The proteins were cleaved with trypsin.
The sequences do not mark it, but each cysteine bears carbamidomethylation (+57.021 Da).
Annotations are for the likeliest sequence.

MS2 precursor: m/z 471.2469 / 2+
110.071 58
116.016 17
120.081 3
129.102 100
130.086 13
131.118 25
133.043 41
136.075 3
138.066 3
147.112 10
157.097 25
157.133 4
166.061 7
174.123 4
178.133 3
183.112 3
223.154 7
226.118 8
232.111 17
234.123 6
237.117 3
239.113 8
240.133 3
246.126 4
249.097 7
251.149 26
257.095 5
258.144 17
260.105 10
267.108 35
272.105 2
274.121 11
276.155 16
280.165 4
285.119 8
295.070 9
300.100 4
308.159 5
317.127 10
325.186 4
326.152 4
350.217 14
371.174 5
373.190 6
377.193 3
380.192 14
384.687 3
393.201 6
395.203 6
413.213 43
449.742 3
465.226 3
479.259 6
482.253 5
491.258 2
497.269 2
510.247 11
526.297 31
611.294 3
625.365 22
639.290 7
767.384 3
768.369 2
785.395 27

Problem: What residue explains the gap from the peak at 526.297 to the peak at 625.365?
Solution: With a residue mass of 99.068, valine (V) matches the gap of 99.068.

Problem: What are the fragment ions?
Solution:
147.112 y(1)
276.155 y(2)
413.213 y(3)
526.297 y(4)
625.365 y(5)
785.395 y(6)
393.201 y(6)^2
157.097 b(1)
317.127 b(2)
130.086 y(1)-NH3
258.144 y(2)-H2O
395.203 y(3)-H2O
767.384 y(6)-H2O
768.369 y(6)-NH3
384.687 y(6)-NH3^2
129.102 a(1)
223.154 LH-CO internal
232.111 CV-CO internal
239.113 HE-CO internal
249.097 HE-H2O internal
251.149 LH internal
260.105 CV internal
267.108 HE internal
350.217 VLH internal
373.190 CVL internal
380.192 LHE internal
479.259 VLHE internal
510.247 CVLH internal
110.071 imm. H
133.043 imm. C(cam)

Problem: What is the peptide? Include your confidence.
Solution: [+43.0058]-LCVLHEK [90%]